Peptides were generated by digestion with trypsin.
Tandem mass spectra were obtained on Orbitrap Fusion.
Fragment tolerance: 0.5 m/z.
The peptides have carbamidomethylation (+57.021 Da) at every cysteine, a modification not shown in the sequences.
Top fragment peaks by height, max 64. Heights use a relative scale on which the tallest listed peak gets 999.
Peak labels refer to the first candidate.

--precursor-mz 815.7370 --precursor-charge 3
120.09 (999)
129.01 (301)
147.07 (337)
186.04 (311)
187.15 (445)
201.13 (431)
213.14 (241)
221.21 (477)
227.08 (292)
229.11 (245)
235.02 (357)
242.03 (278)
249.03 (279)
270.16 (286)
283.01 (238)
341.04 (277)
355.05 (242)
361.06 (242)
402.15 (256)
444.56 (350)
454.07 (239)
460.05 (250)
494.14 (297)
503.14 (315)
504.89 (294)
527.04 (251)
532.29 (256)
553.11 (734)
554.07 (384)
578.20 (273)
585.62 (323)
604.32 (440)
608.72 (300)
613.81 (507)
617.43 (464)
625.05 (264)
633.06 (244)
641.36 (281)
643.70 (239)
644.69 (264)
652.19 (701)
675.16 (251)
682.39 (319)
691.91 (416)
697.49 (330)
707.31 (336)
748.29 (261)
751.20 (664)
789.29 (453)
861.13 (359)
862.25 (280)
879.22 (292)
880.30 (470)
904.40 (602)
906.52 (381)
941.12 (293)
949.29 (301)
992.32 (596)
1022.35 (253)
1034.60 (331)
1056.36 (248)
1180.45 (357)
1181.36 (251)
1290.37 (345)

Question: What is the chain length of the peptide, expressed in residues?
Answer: It contains 22 residues.

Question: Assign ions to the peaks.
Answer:
y1 +K: 147.07
y4 +CMD: 553.11
y5 +V: 652.19
y6 +V: 751.20
y7 +Q: 879.22
y8 +I: 992.32
y10 +GM: 1180.45
y11^2+ +T: 641.36
y17^2+: 949.29
y18^2+ +F: 1022.35
b4: 402.15
b9: 904.40
y1-H2O: 129.01
a6: 578.20
a8: 748.29
imm F: 120.09
y10 iso1: 1181.36

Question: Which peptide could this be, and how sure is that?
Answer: SSINFGGIQFLTGMIQVVCMDK (almost certain)

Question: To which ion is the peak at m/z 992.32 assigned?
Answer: What appears at m/z 992.32 is y8, namely the last 8 residues (IQVVCMDK), charge 1+.

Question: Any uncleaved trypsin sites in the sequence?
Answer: No missed cleavages.